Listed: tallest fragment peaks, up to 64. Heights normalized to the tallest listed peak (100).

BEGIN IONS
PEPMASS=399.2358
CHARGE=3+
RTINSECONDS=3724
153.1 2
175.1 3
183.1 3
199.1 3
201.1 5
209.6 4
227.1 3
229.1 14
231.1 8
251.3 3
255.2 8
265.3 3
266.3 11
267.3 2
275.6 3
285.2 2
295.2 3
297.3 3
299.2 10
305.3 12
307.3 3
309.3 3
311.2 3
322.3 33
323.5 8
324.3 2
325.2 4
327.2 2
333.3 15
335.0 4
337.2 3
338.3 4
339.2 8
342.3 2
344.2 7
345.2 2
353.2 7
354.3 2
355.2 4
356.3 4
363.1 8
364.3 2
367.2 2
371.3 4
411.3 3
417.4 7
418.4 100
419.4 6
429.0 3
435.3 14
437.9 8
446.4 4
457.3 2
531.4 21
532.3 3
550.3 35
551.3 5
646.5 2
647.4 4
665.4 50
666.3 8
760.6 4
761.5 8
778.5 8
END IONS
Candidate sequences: {"[+304.2054]-LLDDLFR": "high"}
Formula: C48[13C]7H90N13[15N]O15
Precursor mass error: -5.0 ppm
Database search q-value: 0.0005
Protein: Apoptotic chromatin condensation inducer in the nucleus (Acin1, E9PST5)
Position in protein: 1210-1216
Stretches of unproven order: none
Matched peaks: {"418.4": "b1", "665.4": "y5", "550.3": "y4", "322.3": "y2", "531.4": "b2", "333.3": "y5++", "435.3": "y3", "305.3": "y2-NH3", "266.3": "b2++", "666.3": "y5 isotope", "778.5": "y6", "761.5": "b4", "419.4": "b1 isotope", "551.3": "y4 isotope", "175.1": "y1", "646.5": "b3"}

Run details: The analysed material came from Rattus rattus. Protein digestion was performed with trypsin. These are CID spectra acquired on LTQ Orbitrap Velos. Fragment tolerance: 0.5 m/z.